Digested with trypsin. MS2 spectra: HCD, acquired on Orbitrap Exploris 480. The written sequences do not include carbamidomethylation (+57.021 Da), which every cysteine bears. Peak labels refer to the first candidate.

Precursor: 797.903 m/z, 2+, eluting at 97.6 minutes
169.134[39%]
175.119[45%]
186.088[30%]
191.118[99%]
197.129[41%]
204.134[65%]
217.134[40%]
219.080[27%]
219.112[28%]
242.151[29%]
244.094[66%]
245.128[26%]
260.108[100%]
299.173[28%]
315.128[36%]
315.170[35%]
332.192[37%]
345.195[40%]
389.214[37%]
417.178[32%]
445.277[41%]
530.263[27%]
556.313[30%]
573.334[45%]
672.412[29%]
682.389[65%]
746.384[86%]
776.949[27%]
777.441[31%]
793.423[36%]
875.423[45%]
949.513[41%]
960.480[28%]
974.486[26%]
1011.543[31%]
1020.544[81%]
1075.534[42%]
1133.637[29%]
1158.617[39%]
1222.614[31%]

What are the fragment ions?
ion	m/z
y2	204.134
y4	389.214
y7	746.384
y8	875.423
y9	974.486
y10	1075.534
y11	1222.614
b3	260.108
y7-CH4SO	682.389
y10-CH4SO	1011.543
y11-CH4SO	1158.617
int. INA	299.173

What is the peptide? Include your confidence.
* AGMIFTVEPM[Oxidation]INAGK (prob. 99%)

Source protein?
Methionine aminopeptidase (map, Q1LNF9), residues 202 to 216.

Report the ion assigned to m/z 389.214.
m/z 389.214: y4, the last 4 residues (NAGK), charge 1+.